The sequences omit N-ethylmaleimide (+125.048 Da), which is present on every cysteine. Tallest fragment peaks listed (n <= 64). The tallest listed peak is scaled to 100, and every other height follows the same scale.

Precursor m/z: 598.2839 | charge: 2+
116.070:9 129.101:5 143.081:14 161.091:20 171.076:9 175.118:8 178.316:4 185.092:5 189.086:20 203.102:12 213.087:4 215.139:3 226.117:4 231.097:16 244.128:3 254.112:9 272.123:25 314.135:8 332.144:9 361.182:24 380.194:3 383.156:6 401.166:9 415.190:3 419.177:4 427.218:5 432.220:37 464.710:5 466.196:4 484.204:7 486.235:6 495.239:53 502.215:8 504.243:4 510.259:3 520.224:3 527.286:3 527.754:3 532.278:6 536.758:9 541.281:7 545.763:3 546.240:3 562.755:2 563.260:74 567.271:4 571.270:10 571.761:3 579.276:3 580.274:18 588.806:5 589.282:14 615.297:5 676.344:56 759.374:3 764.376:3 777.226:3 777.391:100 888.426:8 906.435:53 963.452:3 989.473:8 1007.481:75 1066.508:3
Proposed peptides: {"STTETLMAGER": 0.99}
Modified residues: none
Chemical formula: C47H82N14O20S
Share of listed intensity explained: 80%
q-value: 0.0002
Precursor neutral mass: 1194.553 Da
Residues whose order the peaks leave open: S1-T2, G9-E10
Matched peaks: 175.118 [y1], 361.182 [y3], 432.220 [y4], 563.260 [y5], 676.344 [y6], 777.391 [y7], 906.435 [y8], 1007.481 [y9], 504.243 [y9(2+)], 189.086 [b2], 419.177 [b4], 520.224 [b5], 415.190 [y4-17], 759.374 [y7-18], 380.194 [y7-18(2+)], 888.426 [y8-18], 989.473 [y9-18], 495.239 [y9-18(2+)], 545.763 [y10-18(2+)], 171.076 [b2-18], 272.123 [b3-18], 401.166 [b4-18], 502.215 [b5-18], 615.297 [b6-18], 161.091 [a2], 589.282 [precursor-18(2+)], 185.092 [int TT-18], 203.102 [int TT], 213.087 [int TE-18], 215.139 [int TL], 231.097 [int TE], 314.135 [int TTE-18], 332.144 [int TTE]

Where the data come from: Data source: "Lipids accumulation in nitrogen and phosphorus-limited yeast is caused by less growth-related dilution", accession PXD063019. The study covers Yarrowia lipolytica and Rhodotorula toruloides. Conditions of this sample: strain: IFO0880; material: cells; method: label-free data-dependent acquisition, Orbitrap Fusion Lumos. Enzyme used for proteolysis: trypsin. Frag. method: HCD.